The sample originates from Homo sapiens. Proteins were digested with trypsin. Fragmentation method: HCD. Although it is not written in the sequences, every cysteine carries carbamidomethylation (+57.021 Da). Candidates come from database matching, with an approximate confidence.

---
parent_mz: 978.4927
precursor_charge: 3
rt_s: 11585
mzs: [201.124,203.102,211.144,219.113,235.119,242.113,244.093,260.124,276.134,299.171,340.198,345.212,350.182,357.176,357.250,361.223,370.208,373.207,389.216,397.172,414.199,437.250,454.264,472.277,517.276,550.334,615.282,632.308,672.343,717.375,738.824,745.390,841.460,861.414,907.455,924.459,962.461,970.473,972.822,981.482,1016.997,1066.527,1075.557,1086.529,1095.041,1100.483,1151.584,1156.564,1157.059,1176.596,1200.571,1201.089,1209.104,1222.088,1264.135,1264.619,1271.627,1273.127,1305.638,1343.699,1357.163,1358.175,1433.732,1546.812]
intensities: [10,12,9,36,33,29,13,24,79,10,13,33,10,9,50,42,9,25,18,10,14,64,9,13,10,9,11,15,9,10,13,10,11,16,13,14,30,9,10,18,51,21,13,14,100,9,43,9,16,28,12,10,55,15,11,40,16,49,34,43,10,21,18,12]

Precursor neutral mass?
In daltons, 2932.456, from (m/z − 1.00728) × 3.

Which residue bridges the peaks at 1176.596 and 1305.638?
The interval measures 129.042 and matches glutamate (E), residue mass 129.043.

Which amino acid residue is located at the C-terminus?
K (lysine).

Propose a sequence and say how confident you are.
FAGLQDLGVANGEDLKETLTNCTEPLK (prob. 0.99)

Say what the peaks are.
1095.041 = y20^2; 276.134 = b3; 1209.104 = y22^2; 1016.997 = y18^2; 357.250 = y3; 1273.127 = y23^2; 1151.584 = y21^2; 361.223 = a4; 1264.619 = y23-17^2; 219.113 = b2; 1305.638 = y11; 962.461 = y8; 1176.596 = y10; 1358.175 = y25^2; 1066.527 = y19^2; 981.482 = y17^2; 389.216 = b4; 1433.732 = y12; 861.414 = y7; 632.308 = b6; 414.199 = internal GLQD; 1086.529 = y20-17^2; 924.459 = y16^2; 1075.557 = y9; 244.093 = internal QD; 472.277 = internal LKET; 1546.812 = y13; 1200.571 = y22-17^2; 1264.135 = y23-18^2; 615.282 = b6-17; 972.822 = precursor-17^3; 299.171 = internal GLQ; 745.390 = b7; 517.276 = b5; 717.375 = y12^2; 211.144 = internal PL; 357.176 = internal LQD; 370.208 = internal AGLQ

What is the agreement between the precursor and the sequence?
The deviation from the calculated m/z of 978.4902 is +2.5 ppm.

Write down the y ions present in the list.
y3, y7, y8, y9, y10, y11, y12, y13, y16, y17, y18, y19, y20, y21, y22, y23 and y25.

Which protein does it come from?
Negative elongation factor B (NELFB, Q8WX92), residues 2 to 28.